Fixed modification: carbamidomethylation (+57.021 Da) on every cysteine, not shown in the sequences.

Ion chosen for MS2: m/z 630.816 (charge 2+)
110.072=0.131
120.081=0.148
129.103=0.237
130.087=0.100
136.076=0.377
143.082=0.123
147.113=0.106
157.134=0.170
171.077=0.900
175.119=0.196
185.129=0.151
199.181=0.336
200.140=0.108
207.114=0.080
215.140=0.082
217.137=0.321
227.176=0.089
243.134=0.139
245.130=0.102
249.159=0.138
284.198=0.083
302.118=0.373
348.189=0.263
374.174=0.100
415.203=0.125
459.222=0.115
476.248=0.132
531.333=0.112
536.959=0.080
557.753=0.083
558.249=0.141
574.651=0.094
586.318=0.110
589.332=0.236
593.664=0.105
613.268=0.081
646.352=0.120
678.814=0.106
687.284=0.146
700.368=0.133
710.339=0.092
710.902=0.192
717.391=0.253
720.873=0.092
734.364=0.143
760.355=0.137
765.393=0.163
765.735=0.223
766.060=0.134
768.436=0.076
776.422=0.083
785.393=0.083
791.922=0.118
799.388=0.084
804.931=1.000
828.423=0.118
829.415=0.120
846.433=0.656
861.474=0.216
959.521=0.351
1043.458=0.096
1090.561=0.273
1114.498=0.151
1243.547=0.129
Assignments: 129.10 [y1-H2O], 130.09 [y1-NH3], 143.08 [a1], 147.11 [y1], 171.08 [b1], 302.12 [b2], 348.19 [y3], 374.17 [internal MIE], 415.20 [b3], 459.22 [y4-NH3], 476.25 [y4], 589.33 [y5], 700.37 [y6-NH3], 717.39 [y6], 785.39 [b6], 828.42 [y7-H2O], 829.42 [y7-NH3], 846.43 [y7], 959.52 [y8], 1090.56 [y9]
Possible peptides: {"(+42.01)-QMIEQLQNSK": 0.99}
Modified residues: acetylation on the N-terminus | Formula: C52H89N15O19S | Calculated monoisotopic mass: 1259.6180 Da | Explained intensity: 41% | Bonds covered: 8 of 9 | Protein: Tuftelin (TUFT1, Q9NNX1) | Residues: 304-313 | Residues whose order the peaks leave open: N8-S9

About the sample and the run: Species of origin: Homo sapiens. Proteolysis was carried out with trypsin. Fragmentation by HCD.